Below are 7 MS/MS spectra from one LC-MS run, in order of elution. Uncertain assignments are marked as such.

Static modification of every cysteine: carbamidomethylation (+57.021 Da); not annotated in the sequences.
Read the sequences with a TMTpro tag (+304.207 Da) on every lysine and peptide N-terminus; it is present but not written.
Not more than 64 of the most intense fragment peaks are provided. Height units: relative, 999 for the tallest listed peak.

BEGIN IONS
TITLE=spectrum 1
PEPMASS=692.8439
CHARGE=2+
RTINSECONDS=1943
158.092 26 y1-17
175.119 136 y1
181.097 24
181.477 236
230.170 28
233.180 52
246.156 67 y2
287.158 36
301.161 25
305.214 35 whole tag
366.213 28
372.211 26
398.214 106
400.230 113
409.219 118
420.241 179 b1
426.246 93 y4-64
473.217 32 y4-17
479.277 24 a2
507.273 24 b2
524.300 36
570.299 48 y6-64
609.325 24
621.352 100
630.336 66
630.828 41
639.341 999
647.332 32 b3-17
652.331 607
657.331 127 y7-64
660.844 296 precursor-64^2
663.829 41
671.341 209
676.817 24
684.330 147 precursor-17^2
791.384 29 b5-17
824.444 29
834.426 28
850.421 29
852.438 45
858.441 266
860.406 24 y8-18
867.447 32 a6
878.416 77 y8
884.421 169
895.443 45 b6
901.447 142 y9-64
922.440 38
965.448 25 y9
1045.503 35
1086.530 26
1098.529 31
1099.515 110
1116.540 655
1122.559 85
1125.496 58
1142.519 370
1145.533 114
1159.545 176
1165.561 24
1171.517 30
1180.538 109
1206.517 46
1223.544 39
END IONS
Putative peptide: DSR(+0.98)SGSPM(+15.99)AR
Chance of being right: 0.35
Competing matches: none
Observed mass: 1383.673 Da

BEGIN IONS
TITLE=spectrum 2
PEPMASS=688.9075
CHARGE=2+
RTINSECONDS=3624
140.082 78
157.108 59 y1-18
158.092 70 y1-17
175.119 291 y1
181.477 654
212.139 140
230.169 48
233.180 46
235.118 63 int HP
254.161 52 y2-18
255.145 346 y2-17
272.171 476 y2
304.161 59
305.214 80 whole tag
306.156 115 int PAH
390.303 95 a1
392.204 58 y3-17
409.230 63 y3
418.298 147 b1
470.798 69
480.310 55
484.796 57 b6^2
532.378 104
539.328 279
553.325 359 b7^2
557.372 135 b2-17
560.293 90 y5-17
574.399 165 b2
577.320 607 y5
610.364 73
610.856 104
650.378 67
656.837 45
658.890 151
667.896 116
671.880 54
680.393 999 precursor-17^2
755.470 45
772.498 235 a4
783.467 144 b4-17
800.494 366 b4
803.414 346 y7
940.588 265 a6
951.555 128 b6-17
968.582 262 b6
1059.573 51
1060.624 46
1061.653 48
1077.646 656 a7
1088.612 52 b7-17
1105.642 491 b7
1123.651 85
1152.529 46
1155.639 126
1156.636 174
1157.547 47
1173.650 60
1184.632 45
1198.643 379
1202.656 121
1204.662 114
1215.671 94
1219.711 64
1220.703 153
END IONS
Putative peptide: IRPEPAHPR
Chance of being right: 0.99
Competing matches: none
Mods: only the fixed ones
Backbone bonds with an ion: 6 of 8
Source protein: Cell adhesion molecule 3 (Cadm3, Q99N28)
Observed mass: 1375.800 Da
Termini: one end was not made by the enzyme
Stretches of unproven order: P3-E4, P5-A6

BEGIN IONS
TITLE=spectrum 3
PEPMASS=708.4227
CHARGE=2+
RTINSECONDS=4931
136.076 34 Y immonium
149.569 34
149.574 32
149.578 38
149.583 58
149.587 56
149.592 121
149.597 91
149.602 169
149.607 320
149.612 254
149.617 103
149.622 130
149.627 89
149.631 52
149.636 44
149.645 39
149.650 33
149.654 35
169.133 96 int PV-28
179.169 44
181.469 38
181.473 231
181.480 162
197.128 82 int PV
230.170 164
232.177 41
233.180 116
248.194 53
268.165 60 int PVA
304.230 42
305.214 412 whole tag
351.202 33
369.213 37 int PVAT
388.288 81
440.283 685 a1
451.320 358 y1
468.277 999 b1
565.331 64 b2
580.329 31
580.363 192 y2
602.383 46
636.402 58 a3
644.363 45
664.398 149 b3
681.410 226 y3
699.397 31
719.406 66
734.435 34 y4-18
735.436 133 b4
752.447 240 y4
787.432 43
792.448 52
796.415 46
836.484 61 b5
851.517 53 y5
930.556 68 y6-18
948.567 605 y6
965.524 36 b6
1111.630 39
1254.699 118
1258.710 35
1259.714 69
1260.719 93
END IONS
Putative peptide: YPVATQ(+0.98)K
Chance of being right: 0.99
Competing matches: none
Mods: deamidation on Q6
Backbone bonds with an ion: 6 of 6
Observed mass: 1414.831 Da
Stretches of unproven order: none

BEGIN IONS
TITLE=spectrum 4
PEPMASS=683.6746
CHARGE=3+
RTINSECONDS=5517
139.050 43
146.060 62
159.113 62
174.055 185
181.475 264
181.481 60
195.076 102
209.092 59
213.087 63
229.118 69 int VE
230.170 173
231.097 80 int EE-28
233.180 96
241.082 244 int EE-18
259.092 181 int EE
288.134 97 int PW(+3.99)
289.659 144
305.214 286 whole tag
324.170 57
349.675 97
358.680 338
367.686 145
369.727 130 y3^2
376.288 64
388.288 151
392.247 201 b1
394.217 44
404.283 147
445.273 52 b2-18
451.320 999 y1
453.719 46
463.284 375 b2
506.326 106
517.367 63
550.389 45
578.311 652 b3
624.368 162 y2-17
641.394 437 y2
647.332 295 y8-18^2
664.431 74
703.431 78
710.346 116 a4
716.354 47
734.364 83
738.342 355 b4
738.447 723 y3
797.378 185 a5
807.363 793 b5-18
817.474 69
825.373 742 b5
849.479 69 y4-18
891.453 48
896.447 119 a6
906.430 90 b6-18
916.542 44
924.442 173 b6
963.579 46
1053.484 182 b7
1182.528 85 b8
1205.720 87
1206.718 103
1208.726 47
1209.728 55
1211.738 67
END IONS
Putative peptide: SADCSVEEEPW(+3.99)K
Chance of being right: 0.90
Competing matches: none
Mods: oxidation to kynurenine on W11
Backbone bonds with an ion: 11 of 11
Observed mass: 2048.002 Da
Stretches of unproven order: none

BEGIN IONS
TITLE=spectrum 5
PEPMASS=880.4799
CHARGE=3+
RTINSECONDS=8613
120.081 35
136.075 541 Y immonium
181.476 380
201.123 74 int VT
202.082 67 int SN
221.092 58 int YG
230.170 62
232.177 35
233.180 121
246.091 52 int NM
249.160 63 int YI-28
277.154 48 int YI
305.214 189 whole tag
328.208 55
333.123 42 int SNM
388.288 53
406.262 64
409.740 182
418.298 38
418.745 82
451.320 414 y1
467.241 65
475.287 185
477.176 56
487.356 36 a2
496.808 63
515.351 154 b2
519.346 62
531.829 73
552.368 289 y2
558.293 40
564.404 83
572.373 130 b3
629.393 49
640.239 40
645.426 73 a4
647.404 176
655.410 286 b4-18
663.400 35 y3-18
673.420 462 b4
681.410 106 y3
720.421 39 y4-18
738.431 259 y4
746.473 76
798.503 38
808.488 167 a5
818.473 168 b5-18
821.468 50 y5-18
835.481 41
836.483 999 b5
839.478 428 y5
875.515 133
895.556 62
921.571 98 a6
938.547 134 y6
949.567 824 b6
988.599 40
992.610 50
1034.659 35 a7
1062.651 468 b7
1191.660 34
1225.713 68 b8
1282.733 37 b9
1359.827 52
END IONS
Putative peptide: PLGTYILYGSSNMVTGETK
Chance of being right: 0.98
Competing matches: none
Mods: only the fixed ones
Backbone bonds with an ion: 14 of 18
Observed mass: 2638.418 Da
Stretches of unproven order: P1-L2, S10-M13

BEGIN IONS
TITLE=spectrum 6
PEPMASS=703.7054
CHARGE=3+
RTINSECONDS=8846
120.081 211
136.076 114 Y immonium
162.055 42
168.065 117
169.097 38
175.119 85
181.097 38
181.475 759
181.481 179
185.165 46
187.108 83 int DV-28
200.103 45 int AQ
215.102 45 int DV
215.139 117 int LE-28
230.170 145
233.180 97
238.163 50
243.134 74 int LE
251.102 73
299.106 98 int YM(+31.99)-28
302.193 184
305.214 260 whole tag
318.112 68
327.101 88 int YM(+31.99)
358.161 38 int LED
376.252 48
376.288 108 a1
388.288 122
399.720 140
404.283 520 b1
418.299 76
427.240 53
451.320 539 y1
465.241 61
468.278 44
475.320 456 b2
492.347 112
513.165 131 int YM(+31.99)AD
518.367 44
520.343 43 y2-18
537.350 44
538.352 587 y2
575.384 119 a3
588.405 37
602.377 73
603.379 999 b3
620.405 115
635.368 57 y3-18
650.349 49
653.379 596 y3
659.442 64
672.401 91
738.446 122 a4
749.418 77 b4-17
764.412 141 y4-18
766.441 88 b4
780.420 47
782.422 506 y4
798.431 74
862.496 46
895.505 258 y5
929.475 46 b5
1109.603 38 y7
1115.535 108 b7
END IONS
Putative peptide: VAQYM(+31.99)ADVLEDSK
Chance of being right: 0.80
Competing matches: none
Observed mass: 2108.094 Da

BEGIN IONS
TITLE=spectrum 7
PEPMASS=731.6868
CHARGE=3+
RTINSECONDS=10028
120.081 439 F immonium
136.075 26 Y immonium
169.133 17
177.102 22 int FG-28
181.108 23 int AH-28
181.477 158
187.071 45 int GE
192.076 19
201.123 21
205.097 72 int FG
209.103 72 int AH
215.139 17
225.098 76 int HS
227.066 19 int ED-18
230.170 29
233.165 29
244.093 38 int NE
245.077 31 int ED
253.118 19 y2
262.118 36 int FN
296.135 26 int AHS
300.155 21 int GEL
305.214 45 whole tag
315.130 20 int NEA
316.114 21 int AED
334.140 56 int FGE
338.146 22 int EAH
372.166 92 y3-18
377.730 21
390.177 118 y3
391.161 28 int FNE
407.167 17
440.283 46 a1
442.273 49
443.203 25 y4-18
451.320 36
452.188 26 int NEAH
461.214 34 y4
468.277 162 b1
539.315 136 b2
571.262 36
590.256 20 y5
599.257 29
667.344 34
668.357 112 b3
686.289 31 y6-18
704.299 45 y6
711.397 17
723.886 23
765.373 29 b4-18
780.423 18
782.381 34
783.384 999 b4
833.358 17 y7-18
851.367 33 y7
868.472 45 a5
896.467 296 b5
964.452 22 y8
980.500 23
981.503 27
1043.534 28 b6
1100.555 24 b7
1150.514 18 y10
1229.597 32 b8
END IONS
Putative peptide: YAEDIFGELFNEAHSF
Chance of being right: 0.99
Competing matches: none
Mods: only the fixed ones
Backbone bonds with an ion: 14 of 15
Observed mass: 2192.039 Da
Termini: one end was not made by the enzyme
Stretches of unproven order: S15-F16

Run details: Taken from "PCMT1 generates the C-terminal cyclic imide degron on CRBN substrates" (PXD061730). The study covers Homo sapiens and Mus musculus. The study tests whether the enzyme PCMT1 forms the C-terminal cyclic imide degron recognised by cereblon (CRBN), and how PCMT1 and CRBN regulate substrates such as GLUL and PPA1. The deposited runs are high-pH fractions of one TMT-multiplexed proteome of hippocampus from wild-type and Crbn knockout mice, with 4 mice per genotype. Conditions of this sample: run type: fraction series; material: hippocampus; tmt channels: wild type and Crbn knockout mice (4 each); fraction: 10. Digestion protease: trypsin. Fragmentation by HCD; spectra measured on Orbitrap Eclipse.